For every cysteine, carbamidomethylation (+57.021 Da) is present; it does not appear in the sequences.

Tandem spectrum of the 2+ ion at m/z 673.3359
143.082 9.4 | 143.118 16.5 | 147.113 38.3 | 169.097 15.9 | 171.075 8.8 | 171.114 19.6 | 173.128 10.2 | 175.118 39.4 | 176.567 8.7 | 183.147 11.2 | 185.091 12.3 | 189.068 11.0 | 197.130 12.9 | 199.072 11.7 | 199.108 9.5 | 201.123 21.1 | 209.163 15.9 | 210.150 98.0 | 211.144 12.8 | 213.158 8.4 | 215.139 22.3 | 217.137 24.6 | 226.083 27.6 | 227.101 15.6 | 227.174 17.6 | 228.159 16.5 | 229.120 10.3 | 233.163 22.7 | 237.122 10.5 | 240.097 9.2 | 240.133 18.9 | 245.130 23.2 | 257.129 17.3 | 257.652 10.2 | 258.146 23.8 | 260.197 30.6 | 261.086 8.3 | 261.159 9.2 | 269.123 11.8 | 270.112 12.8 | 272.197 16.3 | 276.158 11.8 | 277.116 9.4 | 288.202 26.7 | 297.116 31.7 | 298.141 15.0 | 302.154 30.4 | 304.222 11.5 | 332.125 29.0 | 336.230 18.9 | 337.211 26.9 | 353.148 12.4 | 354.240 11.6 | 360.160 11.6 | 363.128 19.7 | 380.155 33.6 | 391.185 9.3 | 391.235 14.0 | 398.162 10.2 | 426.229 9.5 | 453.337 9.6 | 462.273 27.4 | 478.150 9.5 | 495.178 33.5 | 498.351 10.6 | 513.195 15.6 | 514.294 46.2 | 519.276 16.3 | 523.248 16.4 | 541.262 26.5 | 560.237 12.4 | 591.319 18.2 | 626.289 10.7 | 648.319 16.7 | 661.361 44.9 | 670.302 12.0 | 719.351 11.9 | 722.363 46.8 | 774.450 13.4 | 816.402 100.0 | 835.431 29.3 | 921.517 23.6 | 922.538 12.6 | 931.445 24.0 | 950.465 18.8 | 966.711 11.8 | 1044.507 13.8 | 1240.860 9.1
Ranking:
#1 LGMLDPAEKDEK, 0.99
Elemental formula: C57H96N14O21S | Theoretical neutral mass: 1344.6595 Da | Mass error: -1.7 ppm | Share of listed intensity explained: 19% | Bonds covered: 10 of 11 | Cleavage: one end was not made by the enzyme | Order not shown by the fragments: L1-G2
Assignments: 143.12 is a2 | 147.11 is y1 | 171.11 is b2 | 258.15 is y2-H2O | 276.16 is y2 | 302.15 is b3 | 391.19 is y3 | 519.28 is y4 | 648.32 is y5 | 719.35 is y6 | 816.40 is y7 | 931.45 is y8 | 1044.51 is y9

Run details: Taxon: Homo sapiens. Proteins were cut into peptides with trypsin. The instrument in this experiment was Q Exactive HF.